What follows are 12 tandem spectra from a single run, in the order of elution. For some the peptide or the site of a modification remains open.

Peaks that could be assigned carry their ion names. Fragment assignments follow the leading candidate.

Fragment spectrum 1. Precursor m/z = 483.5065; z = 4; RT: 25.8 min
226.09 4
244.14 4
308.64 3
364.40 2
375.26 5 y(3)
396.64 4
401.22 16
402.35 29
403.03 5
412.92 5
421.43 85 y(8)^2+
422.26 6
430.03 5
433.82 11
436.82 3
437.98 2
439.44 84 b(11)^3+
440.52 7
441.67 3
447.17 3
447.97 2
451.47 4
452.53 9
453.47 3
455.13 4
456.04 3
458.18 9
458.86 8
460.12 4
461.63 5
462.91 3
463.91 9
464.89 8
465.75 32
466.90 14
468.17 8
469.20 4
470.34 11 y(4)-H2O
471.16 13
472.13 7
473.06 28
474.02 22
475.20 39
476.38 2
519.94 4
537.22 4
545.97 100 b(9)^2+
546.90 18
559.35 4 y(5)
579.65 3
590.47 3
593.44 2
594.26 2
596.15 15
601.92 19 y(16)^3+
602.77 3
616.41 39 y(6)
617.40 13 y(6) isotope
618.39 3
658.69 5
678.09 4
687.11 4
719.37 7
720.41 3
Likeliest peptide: KHQKPNNENPQGAIVEK
Match probability: 0.80
Not ruled out: something unlisted (confidence 0.20)

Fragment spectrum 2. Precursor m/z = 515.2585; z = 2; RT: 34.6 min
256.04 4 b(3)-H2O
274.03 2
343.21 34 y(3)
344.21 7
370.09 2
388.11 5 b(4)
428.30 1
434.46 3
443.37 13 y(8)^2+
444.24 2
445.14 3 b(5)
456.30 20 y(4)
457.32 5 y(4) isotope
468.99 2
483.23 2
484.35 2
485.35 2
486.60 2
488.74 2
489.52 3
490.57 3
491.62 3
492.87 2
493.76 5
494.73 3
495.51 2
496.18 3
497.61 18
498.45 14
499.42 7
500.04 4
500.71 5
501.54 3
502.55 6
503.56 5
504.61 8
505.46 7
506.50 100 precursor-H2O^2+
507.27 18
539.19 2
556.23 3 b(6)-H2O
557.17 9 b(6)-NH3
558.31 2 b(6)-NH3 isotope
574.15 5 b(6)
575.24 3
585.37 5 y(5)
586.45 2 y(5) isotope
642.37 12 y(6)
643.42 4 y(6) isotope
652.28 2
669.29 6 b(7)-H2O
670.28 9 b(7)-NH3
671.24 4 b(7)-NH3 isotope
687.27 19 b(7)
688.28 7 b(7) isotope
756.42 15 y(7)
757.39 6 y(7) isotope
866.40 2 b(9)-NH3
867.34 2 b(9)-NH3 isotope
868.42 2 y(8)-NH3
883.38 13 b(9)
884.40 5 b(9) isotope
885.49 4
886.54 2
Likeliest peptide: GSENGELPVK
Match probability: 0.90
Precursor mass error: -11.1 ppm | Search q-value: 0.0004

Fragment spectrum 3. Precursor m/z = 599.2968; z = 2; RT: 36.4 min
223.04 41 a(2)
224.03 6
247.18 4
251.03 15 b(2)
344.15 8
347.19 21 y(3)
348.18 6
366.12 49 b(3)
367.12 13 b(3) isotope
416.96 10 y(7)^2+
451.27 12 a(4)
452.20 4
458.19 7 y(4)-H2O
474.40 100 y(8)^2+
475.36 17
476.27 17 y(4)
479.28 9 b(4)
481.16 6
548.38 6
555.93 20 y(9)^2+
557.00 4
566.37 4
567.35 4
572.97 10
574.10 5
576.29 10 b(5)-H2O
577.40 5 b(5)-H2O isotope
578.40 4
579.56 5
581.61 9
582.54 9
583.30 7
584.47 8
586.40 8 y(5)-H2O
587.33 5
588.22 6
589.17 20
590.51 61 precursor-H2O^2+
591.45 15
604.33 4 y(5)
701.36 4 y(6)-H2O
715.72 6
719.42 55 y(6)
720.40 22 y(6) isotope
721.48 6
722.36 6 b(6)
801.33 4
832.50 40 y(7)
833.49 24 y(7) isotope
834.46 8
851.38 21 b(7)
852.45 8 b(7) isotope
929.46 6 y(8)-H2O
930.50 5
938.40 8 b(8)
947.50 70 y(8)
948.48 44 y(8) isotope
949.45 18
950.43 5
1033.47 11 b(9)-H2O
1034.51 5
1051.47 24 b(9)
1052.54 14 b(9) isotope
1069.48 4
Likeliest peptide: SYDIDKESIK
Match probability: 0.90
Precursor mass error: -11.2 ppm | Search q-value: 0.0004

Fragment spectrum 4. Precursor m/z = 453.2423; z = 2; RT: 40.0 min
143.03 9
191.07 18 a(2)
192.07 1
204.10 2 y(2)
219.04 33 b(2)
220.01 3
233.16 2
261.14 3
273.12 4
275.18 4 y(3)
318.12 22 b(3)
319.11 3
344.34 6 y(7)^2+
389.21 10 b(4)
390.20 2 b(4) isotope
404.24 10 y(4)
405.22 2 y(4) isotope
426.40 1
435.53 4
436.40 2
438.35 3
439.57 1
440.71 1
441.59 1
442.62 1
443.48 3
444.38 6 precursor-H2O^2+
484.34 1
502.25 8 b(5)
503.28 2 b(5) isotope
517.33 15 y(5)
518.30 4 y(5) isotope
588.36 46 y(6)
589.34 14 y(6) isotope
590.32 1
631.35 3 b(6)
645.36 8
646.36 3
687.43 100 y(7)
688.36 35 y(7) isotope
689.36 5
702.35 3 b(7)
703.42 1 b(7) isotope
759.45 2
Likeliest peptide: SMVALEAGK
Match probability: 0.99
Precursor mass error: +1.4 ppm | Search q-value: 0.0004

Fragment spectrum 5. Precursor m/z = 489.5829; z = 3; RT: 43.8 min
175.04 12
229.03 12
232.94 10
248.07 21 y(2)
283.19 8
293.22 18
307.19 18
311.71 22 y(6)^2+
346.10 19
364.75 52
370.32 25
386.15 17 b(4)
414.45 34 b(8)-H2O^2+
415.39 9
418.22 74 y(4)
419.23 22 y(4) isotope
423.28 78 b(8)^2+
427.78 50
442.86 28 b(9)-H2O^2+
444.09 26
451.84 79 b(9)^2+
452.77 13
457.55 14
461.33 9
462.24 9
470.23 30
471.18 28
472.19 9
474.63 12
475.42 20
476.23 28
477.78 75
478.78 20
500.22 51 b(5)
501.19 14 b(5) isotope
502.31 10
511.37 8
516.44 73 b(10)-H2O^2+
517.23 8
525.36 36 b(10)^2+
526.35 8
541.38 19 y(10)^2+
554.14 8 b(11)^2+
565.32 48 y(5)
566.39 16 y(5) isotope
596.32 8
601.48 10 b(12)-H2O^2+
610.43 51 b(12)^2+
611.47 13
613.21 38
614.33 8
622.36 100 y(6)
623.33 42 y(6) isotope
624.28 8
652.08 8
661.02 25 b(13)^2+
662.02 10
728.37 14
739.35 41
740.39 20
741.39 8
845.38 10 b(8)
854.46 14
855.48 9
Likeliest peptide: VSQANVDMGFGITK
Match probability: 0.90
Precursor mass error: +2.3 ppm | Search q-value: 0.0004

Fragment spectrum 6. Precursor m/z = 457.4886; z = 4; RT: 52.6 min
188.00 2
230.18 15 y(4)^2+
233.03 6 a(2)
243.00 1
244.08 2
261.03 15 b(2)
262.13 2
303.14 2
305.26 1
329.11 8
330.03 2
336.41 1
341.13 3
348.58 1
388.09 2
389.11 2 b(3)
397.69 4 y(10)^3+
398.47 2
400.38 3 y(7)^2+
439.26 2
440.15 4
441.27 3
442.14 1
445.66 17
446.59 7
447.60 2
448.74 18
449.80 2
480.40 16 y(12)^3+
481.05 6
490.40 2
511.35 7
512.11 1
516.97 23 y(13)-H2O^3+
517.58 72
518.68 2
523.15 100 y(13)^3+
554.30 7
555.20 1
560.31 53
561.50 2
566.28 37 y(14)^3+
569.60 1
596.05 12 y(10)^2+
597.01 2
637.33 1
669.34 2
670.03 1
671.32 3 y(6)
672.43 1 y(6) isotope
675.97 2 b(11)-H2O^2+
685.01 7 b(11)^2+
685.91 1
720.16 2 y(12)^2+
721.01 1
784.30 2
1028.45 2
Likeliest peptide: MEQTFFMIKPDGVKR
Match probability: 0.99
Precursor mass error: +1.9 ppm | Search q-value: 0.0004

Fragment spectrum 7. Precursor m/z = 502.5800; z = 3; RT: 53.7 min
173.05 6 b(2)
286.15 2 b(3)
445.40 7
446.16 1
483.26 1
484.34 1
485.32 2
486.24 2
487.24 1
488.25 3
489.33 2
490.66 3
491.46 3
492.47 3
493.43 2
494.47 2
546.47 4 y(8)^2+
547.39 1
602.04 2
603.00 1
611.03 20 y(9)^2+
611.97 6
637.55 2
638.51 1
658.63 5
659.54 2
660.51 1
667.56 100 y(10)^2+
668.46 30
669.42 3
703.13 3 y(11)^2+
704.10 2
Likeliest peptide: TAIEWMHTFNQK
Match probability: 0.98
Precursor mass error: +3.2 ppm | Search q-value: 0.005

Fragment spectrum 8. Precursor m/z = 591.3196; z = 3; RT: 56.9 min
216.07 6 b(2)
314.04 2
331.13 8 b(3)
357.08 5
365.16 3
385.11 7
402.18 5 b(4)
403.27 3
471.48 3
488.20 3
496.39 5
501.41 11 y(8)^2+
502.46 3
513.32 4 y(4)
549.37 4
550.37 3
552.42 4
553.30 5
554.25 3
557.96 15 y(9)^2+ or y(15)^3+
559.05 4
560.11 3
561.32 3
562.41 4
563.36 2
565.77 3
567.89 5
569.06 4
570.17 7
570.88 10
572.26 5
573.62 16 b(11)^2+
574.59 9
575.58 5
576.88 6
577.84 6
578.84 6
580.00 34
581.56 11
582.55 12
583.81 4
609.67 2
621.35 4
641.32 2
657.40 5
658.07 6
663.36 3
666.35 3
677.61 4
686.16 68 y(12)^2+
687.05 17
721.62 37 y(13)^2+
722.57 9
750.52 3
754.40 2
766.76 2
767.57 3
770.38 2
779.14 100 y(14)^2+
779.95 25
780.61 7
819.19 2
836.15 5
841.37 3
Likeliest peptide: TNDAGQAIFNNLPIKR
Match probability: 0.99
Precursor mass error: -0.4 ppm | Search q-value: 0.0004

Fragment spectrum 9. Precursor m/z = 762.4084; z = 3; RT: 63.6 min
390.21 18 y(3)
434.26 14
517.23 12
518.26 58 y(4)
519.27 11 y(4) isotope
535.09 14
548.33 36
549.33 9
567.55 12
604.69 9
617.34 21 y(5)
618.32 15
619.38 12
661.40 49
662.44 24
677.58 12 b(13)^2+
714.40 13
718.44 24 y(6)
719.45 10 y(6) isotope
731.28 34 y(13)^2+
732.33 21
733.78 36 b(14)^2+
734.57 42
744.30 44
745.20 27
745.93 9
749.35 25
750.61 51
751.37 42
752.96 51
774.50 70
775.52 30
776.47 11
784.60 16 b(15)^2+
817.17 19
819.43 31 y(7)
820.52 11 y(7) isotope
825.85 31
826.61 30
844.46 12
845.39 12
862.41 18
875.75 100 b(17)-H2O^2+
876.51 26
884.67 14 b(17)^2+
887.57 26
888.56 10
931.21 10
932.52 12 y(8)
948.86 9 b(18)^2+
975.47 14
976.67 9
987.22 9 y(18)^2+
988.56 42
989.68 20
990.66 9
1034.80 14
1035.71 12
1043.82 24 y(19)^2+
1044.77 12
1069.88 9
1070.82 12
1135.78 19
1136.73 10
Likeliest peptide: AQLEAAQLELSAQLTTVQNEK
Match probability: 0.90
Precursor mass error: +5.4 ppm | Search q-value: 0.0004

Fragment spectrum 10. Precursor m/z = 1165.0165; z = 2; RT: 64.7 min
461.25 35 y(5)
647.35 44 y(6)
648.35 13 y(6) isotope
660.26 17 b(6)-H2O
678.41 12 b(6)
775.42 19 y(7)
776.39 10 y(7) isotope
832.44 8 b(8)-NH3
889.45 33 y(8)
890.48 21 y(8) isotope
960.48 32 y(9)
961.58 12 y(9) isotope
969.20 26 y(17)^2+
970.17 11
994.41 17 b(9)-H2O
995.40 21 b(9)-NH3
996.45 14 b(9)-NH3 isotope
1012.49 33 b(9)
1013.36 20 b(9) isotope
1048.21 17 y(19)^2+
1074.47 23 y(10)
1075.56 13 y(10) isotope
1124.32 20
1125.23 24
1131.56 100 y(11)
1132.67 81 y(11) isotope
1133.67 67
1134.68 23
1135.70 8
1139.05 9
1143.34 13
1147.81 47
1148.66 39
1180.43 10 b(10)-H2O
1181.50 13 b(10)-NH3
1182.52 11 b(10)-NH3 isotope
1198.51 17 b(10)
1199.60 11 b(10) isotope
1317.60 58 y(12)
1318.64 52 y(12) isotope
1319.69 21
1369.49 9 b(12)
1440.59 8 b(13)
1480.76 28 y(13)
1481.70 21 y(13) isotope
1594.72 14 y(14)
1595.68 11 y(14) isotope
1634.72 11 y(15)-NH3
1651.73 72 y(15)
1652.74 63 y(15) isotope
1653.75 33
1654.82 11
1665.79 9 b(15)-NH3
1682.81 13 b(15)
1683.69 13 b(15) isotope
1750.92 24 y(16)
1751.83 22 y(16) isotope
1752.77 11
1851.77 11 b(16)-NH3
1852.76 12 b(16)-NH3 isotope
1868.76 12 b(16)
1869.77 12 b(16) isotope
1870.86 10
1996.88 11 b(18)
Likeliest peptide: SM(ox)ASWVGNYWGNANQWGASAR
Match probability: 0.99
Precursor mass error: +2.3 ppm | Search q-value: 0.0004

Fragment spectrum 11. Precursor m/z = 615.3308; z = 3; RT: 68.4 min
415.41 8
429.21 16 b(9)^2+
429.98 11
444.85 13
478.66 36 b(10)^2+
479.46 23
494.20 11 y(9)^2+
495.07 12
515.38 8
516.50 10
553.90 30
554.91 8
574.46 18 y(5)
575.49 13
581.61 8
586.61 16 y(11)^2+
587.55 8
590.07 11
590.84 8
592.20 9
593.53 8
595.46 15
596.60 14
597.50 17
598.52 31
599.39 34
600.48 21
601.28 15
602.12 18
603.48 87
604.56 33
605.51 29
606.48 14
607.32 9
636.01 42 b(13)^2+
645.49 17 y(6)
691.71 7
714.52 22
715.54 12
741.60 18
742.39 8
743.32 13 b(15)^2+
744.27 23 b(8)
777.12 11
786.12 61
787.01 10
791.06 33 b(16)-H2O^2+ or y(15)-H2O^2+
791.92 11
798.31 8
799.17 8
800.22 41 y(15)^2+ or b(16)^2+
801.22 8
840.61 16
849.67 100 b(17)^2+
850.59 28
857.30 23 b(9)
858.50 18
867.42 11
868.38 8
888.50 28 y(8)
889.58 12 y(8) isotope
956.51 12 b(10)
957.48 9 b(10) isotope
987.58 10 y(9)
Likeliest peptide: TGSADIQAIVDQANTIVK
Match probability: 0.90
Precursor mass error: +1.0 ppm | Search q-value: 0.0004

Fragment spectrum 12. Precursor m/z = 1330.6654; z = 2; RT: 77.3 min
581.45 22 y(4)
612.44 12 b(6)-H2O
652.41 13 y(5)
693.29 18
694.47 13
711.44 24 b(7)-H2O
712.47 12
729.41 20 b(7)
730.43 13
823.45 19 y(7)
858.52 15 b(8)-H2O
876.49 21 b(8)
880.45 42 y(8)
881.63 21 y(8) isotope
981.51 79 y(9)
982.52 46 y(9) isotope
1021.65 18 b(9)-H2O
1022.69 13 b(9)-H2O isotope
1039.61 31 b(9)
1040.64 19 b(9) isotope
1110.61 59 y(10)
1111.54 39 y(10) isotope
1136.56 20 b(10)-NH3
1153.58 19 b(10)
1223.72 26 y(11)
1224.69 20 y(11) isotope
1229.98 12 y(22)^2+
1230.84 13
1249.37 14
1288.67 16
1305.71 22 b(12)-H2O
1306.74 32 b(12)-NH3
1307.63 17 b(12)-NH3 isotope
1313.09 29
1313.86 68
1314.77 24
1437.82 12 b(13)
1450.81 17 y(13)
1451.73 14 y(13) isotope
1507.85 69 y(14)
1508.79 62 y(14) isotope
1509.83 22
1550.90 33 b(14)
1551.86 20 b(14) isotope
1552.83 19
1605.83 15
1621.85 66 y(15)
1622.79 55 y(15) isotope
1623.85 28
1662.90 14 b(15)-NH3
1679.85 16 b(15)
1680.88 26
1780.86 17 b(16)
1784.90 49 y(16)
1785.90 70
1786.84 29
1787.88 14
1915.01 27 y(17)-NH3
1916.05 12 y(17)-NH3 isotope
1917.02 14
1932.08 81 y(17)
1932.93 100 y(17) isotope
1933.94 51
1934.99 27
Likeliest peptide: TTQADLVFYNGINLETGGNAWFTK
Match probability: 0.90
Precursor mass error: +9.2 ppm | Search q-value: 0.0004

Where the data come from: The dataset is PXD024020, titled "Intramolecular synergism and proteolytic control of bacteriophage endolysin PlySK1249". Organisms in this study: Streptococcus agalactiae FSL S3-026 and Streptococcus dysgalactiae subsp. equisimilis SK1249. The study examines how the multidomain architecture of the Streptococcus dysgalactiae phage endolysin PlySK1249 (amidase, LysM binding and CHAP endopeptidase domains) contributes to lysis and how host cell wall proteases cleave it. LC-MS/MS was used for three purposes: peptidoglycan digests from the full enzyme and truncated constructs, gel bands of proteolysed endolysin, and size-exclusion fractions of a cell wall protein extract, to identify the proteases. Proteins were digested with trypsin. Fragment masses are of low resolution, good to about 0.5 m/z.